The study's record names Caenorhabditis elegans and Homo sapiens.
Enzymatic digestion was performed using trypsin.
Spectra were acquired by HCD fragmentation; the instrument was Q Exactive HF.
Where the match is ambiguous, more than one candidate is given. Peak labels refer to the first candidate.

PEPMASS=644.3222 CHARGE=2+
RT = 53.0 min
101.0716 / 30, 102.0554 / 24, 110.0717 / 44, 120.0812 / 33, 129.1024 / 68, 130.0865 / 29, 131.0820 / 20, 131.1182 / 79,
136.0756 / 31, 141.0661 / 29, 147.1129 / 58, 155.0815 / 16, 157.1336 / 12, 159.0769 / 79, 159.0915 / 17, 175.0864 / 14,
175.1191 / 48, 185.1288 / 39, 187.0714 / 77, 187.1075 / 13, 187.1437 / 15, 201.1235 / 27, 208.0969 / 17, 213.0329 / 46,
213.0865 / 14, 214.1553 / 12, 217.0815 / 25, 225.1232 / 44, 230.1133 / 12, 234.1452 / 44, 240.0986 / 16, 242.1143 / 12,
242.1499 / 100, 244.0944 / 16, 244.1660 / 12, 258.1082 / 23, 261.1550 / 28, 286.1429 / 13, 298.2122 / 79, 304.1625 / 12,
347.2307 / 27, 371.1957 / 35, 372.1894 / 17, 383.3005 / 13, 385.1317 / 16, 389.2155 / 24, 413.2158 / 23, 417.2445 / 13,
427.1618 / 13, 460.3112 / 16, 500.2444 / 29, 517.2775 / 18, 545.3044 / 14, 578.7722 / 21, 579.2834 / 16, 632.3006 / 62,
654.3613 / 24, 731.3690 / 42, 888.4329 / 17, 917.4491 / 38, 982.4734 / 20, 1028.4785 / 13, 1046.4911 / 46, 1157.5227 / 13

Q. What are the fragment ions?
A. {"immonium Q": 101.0716, "immonium E": 102.0554, "y(1)-H2O": 129.1024, "y(1)-NH3": 130.0865, "y(1)": 147.1129, "immonium W": 159.0915, "y(2)-NH3": 187.1075, "a(2)": 214.1553, "b(2)-NH3": 225.1232, "b(2)": 242.1499, "y(3)": 261.1550, "b(3)": 371.1957, "y(4)-NH3": 372.1894, "y(4)": 389.2155, "y(5)-NH3": 500.2444, "y(5)": 517.2775, "y(10)-H2O++": 578.7722, "y(6)": 632.3006, "y(7)": 731.3690, "y(8)": 917.4491, "y(9)-H2O": 1028.4785, "y(9)": 1046.4911, "y(10)-NH3": 1157.5227}

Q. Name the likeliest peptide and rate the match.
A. IQEWVDQQGGK 0.99

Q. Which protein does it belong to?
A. SXP/RAL-2 family protein Ani s 5-like cation-binding domain-containing protein (srlf-34, Q23683, Caenorhabditis elegans), residues 57 to 67.

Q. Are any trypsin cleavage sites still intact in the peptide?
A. It has none.